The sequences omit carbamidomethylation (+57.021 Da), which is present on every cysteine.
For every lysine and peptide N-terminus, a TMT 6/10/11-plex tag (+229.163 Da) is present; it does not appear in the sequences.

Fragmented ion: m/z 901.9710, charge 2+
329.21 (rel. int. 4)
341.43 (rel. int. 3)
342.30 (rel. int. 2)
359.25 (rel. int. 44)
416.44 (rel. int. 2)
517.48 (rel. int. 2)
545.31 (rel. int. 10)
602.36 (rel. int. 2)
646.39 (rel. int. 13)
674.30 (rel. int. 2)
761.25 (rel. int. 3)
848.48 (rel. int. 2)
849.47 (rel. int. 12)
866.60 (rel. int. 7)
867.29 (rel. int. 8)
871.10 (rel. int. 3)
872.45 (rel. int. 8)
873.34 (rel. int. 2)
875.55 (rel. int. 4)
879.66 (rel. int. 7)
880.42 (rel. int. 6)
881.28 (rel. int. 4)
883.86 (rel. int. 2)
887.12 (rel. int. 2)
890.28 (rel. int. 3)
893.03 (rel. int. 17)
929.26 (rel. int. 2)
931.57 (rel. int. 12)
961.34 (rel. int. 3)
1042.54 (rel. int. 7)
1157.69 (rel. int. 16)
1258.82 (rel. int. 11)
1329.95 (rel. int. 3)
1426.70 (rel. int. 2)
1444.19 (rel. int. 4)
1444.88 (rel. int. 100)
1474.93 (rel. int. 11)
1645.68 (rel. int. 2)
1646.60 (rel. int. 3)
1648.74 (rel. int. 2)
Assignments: 359.25 (y3 +PSR); 674.30 (y6 +SLD); 761.25 (y7 +S); 931.57 (y9 +GI); 1157.69 (y11 +PE); 1258.82 (y12 +T); 1474.93 (y14 +SE); 329.21 (b1 +V); 416.44 (b2 +S); 545.31 (b3 +E); 646.39 (b4 +T); 872.45 (b6 +PE); 1329.95 (b11); 1444.88 (b12 +D); 341.43 (y3-H2O); 1426.70 (b12-H2O); 517.48 (a3); 893.03 (precursor-H2O^2); 873.34 (b6+i)
ID: VSETPEGISSLDPSR 0.99
Calculated mass: 1801.9261 Da
Precursor error: +0.8 ppm
Explained intensity: 75%
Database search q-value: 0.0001
Source protein: Cadherin EGF LAG seven-pass G-type receptor 2 (Celsr2, Q9R0M0)
Location: 1767-1781
Neutral mass: 1801.927 Da
Order taken from the database: P5-E6, G7-I8, S10-L11, P13-R15

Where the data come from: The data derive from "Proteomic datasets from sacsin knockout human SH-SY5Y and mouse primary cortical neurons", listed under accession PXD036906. The material is from Mus musculus. Cleavage enzyme: trypsin. The fragments were produced by CID. Low-resolution MS/MS; allow 0.5 m/z on fragment masses.